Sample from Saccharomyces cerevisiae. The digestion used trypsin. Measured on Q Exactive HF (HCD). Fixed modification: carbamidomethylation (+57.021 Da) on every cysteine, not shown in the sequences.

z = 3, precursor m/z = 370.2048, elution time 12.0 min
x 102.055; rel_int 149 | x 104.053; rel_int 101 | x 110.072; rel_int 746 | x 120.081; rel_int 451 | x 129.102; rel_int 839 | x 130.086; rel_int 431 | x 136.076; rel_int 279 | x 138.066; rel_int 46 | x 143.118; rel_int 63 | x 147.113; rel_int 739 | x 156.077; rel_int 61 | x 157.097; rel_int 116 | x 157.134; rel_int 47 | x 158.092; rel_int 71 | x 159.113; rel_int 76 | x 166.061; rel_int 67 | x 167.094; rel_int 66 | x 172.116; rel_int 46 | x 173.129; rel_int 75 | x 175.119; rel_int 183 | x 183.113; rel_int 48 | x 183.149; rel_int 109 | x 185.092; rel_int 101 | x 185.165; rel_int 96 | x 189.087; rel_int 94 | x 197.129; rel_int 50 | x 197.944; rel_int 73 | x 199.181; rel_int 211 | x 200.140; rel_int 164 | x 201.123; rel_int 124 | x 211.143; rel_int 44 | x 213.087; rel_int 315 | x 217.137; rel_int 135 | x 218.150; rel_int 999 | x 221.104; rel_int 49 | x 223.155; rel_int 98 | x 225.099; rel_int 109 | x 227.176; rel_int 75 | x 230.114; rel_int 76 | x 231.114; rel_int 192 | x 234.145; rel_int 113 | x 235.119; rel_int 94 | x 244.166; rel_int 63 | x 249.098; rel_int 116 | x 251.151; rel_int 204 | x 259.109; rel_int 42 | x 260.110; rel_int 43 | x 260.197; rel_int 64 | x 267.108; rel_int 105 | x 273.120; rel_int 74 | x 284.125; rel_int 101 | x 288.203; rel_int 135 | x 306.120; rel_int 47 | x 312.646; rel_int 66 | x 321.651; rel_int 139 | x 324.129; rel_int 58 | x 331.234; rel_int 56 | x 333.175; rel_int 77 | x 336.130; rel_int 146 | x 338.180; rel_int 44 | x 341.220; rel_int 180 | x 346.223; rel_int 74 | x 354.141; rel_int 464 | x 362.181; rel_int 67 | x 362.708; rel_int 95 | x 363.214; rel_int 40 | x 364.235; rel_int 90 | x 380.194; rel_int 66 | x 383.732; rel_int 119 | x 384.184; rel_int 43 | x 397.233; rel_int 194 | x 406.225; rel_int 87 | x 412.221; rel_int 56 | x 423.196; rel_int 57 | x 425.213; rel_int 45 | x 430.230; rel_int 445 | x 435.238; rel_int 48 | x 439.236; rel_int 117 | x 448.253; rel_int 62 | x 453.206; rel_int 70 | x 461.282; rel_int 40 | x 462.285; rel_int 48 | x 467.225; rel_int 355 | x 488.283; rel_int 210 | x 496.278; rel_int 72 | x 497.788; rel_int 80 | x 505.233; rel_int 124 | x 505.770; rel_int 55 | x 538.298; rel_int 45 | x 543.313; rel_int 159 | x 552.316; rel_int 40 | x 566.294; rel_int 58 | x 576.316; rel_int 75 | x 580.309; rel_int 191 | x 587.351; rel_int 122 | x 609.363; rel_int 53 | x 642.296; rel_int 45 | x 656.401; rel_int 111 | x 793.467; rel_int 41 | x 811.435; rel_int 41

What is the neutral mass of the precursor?
It comes to 1107.593 Da, via (m/z − 1.00728) × 3.

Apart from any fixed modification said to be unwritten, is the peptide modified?
No, nothing to report.

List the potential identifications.
VSEHLLPDAK
Conf.: 99%

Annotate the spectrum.
102.055 immonium E | 110.072 immonium H | 129.102 y1-H2O | 130.086 y1-NH3 | 147.113 y1 | 159.113 a2 | 167.094 y3++ | 200.140 y2-H2O | 201.123 y2-NH3 | 218.150 y2 | 284.125 int(PDA) | 333.175 y3 | 336.130 int(SEH-H2O) | 354.141 int(SEH) | 362.181 int(EHL-H2O) | 364.235 int(HLL) | 380.194 int(EHL) | 397.233 y7++ | 412.221 y4-H2O | 425.213 a4 | 430.230 y4 | 453.206 b4 | 467.225 int(SEHL) | 538.298 a5 | 543.313 y5 | 566.294 b5 | 656.401 y6